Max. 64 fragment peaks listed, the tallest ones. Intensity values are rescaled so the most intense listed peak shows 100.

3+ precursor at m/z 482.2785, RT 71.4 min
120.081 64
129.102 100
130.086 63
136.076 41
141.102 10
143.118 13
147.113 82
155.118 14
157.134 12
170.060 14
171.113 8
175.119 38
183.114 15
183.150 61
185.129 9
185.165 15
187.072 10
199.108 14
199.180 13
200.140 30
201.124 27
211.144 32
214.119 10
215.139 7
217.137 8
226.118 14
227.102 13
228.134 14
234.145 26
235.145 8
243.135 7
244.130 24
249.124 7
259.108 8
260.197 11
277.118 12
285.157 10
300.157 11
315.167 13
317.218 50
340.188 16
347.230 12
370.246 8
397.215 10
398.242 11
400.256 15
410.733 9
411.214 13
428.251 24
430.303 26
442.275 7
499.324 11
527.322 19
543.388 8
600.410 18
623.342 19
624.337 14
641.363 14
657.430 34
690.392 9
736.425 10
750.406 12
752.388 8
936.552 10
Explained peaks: 129.102 y1-H2O | 130.086 y1-NH3 | 147.113 y1 | 226.118 b2-H2O | 227.102 b2-NH3 | 228.134 internal-GGL | 244.130 b2 | 260.197 y2 | 300.157 internal-DAI | 315.167 b3 | 317.218 y3 | 398.242 internal-AIVN | 400.256 a4 | 428.251 b4 | 430.303 y4 | 499.324 a5 | 527.322 b5 | 543.388 y5 | 600.410 y6 | 624.337 b6-NH3 | 641.363 b6 | 657.430 y7
First choice: KDAIVNM(ox)GGLIGIK
Estimated confidence: near certain
Calculated mass: 1443.8119 Da | Backbone bonds with an ion: 12 of 13 | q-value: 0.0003 | Protein's organism: Treponema denticola | Measured neutral mass: 1443.814 Da

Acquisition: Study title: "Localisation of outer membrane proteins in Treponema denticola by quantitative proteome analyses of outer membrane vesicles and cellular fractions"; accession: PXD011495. Species sampled: Treponema denticola ATCC 35405. Sample conditions: strain: ATCC 35405. The sample was digested using trypsin. Instrument: Q Exactive, HCD.